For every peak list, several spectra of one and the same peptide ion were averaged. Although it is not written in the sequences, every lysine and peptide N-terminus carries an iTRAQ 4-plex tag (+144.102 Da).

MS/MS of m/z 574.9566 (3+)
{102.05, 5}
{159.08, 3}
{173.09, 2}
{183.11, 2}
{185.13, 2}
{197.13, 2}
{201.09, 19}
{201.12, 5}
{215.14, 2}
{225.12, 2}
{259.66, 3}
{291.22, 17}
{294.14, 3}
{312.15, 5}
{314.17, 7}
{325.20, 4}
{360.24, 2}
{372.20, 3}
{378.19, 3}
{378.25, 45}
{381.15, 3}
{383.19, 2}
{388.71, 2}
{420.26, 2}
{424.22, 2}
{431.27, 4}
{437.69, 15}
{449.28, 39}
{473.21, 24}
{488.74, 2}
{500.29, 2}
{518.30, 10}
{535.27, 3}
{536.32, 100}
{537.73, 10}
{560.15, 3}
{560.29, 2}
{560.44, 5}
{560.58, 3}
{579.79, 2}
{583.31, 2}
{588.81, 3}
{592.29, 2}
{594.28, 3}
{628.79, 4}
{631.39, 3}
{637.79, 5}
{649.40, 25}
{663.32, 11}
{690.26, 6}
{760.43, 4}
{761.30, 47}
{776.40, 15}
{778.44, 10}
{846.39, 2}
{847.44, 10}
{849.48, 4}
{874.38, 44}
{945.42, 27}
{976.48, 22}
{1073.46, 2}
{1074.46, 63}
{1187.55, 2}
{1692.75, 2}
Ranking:
1) T[Phospho]GSYGALAEISASK, favoured
2) TGS[Phospho]YGALAEISASK, outside chance
The site of the modification is ambiguous.
Protein's organism: Mus musculus
Ions assigned, assuming the first: 536.32 -> y4; 1074.46 -> b9; 761.30 -> b6; 378.25 -> y2; 874.38 -> b7; 449.28 -> y3; 945.42 -> b8; 649.40 -> y5; 976.48 -> b9-H3PO4; 201.09 -> int(AE); 291.22 -> y1; 776.40 -> b7-H3PO4; 663.32 -> b6-H3PO4; 518.30 -> y4-H2O; 847.44 -> b8-H3PO4; 778.44 -> y6; 314.17 -> int(LAE); 690.26 -> b5; 201.12 -> int(IS); 102.05 -> immonium E; 849.48 -> y7; 760.43 -> y6-H2O; 325.20 -> y5++; 431.27 -> y3-H2O; 372.20 -> b3-H3PO4; 631.39 -> y5-H2O; 535.27 -> b4-H3PO4; 159.08 -> int(SA); 259.66 -> y4-H2O++; 360.24 -> y2-H2O; 592.29 -> b5-H3PO4; 846.39 -> a7; 185.13 -> int(AL); 183.11 -> int(IS-H2O); 173.09 -> int(AE-CO); 1187.55 -> b10

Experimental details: The sample under study is from Mus musculus. Tandem mass spectra were obtained by HCD.